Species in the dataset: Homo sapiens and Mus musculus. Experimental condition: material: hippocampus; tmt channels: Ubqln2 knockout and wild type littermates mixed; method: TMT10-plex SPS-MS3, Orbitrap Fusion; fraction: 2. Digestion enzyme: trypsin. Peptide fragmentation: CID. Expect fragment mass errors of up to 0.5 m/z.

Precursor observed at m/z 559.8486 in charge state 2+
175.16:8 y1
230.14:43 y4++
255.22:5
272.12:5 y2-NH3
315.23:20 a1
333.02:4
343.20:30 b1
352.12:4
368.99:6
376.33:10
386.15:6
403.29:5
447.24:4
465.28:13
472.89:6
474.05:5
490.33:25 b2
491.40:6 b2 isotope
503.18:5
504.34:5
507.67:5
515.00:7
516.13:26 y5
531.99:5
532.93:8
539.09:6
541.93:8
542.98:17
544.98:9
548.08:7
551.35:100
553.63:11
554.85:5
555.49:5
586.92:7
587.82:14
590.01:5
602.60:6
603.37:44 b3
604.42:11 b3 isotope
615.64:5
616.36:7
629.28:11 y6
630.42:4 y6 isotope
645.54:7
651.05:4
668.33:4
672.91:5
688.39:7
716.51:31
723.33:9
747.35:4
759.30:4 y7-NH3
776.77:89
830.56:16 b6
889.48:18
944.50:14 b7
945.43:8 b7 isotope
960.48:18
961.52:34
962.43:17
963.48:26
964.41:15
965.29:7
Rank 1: [TMT6plex]-LFIGGLNR
Conf.: highly likely
Mods: a TMT 6/10/11-plex tag on the N-terminus | Monoisotopic mass: 1117.6811 Da | Precursor error: +1.4 ppm | Matched intensity: 31% | Backbone bonds with an ion: 6 of 7 | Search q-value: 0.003 | Measured neutral mass: 1117.683 Da